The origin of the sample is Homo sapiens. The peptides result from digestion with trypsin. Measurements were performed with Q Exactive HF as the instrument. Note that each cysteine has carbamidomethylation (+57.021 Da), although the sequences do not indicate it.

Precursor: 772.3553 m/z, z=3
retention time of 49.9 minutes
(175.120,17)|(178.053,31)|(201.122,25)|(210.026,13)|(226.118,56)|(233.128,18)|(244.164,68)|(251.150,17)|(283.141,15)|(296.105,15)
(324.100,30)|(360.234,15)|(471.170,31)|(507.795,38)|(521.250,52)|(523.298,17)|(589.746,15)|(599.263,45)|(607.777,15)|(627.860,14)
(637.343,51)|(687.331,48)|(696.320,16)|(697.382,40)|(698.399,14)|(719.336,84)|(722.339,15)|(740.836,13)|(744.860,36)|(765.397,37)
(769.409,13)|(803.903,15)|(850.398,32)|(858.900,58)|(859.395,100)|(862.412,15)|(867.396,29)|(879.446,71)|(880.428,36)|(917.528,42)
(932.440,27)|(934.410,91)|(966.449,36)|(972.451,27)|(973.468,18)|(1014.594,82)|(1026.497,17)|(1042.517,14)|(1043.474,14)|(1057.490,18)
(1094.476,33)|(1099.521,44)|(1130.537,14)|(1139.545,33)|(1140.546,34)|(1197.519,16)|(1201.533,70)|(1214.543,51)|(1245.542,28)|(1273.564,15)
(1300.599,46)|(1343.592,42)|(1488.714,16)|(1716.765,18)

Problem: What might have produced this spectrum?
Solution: KCYFPYLEN(deam)GYNQNYGRK, probability 99%

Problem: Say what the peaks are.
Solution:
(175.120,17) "?"|(178.053,31) "?"|(201.122,25) "?"|(210.026,13) "?"|(226.118,56) "?"|(233.128,18) "?"|(244.164,68) "?"|(251.150,17) "?"|(283.141,15) "?"|(296.105,15) "?"
(324.100,30) "?"|(360.234,15) "y3"|(471.170,31) "int CYF"|(507.795,38) "?"|(521.250,52) "?"|(523.298,17) "y4"|(589.746,15) "?"|(599.263,45) "b4"|(607.777,15) "y10 2+"|(627.860,14) "?"
(637.343,51) "y5"|(687.331,48) "?"|(696.320,16) "b5"|(697.382,40) "?"|(698.399,14) "?"|(719.336,84) "?"|(722.339,15) "?"|(740.836,13) "?"|(744.860,36) "?"|(765.397,37) "y6"
(769.409,13) "?"|(803.903,15) "?"|(850.398,32) "y14-NH3 2+"|(858.900,58) "y14 2+"|(859.395,100) "b6"|(862.412,15) "y7-NH3"|(867.396,29) "?"|(879.446,71) "y7"|(880.428,36) "?"|(917.528,42) "?"
(932.440,27) "y15 2+"|(934.410,91) "?"|(966.449,36) "?"|(972.451,27) "b7"|(973.468,18) "?"|(1014.594,82) "?"|(1026.497,17) "?"|(1042.517,14) "y8"|(1043.474,14) "?"|(1057.490,18) "?"
(1094.476,33) "?"|(1099.521,44) "y9"|(1130.537,14) "?"|(1139.545,33) "?"|(1140.546,34) "?"|(1197.519,16) "y10-NH3"|(1201.533,70) "?"|(1214.543,51) "y10"|(1245.542,28) "?"|(1273.564,15) "b10"
(1300.599,46) "?"|(1343.592,42) "y11"|(1488.714,16) "?"|(1716.765,18) "y14"